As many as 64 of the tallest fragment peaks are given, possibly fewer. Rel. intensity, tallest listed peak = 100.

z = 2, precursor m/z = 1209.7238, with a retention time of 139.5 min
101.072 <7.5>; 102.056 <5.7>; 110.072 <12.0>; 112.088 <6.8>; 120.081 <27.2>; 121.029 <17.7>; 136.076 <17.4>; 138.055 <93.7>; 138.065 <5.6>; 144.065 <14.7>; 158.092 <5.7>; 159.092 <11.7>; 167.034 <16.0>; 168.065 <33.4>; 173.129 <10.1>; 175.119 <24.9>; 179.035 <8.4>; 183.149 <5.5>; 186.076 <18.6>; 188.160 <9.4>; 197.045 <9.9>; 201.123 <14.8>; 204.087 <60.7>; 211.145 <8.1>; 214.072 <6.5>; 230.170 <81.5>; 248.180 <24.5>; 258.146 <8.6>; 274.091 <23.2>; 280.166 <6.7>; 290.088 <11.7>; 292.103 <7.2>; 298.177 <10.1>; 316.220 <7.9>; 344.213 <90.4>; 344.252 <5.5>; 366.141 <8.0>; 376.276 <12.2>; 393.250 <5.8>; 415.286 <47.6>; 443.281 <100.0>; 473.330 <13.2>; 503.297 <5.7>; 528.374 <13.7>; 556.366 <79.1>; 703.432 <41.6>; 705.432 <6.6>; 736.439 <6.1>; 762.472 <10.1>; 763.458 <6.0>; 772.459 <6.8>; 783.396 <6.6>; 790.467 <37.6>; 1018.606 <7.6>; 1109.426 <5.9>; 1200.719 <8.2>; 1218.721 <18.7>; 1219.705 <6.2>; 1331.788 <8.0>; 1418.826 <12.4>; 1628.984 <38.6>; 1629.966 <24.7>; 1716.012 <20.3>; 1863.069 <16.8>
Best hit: [TMT6plex]-NVIFSPLSISIALAFLSLGAR
Est. probability: 99%
Alternatives: none
Error: +3.4 ppm | Intensity explained: 60% | Bond coverage: 11 of 20 | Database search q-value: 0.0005 | Protein match: Serpin A3-8 (SERPINA3-8, A6QPQ2) | Protein's organism: Bos taurus
Interpreted peaks: 443.281 -> b2, 344.213 -> b1, 230.170 -> cleaved tag, 556.366 -> b3, 415.286 -> a2, 703.432 -> b4, 1628.984 -> y16, 790.467 -> b5, 120.081 -> imm(F), 175.119 -> y1, 1716.012 -> y17, 1218.721 -> y12, 1863.069 -> y18, 201.123 -> LS internal, 528.374 -> a3, 1418.826 -> y14, 298.177 -> SPL internal, 762.472 -> a5, 173.129 -> LS-CO internal, 258.146 -> SLG internal, 1200.719 -> b9, 211.145 -> PL internal, 1331.788 -> y13, 316.220 -> a1, 1018.606 -> y10, 112.088 -> imm(R-NH3), 772.459 -> b5-H2O, 280.166 -> SPL-H2O internal, 158.092 -> y1-NH3, 503.297 -> y5, 183.149 -> PL-CO internal

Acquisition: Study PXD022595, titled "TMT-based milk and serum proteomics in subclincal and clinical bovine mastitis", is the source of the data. Sample organism: Bos taurus. Sample details: material: serum. Enzymatic digestion was performed using trypsin. The data come from Q Exactive.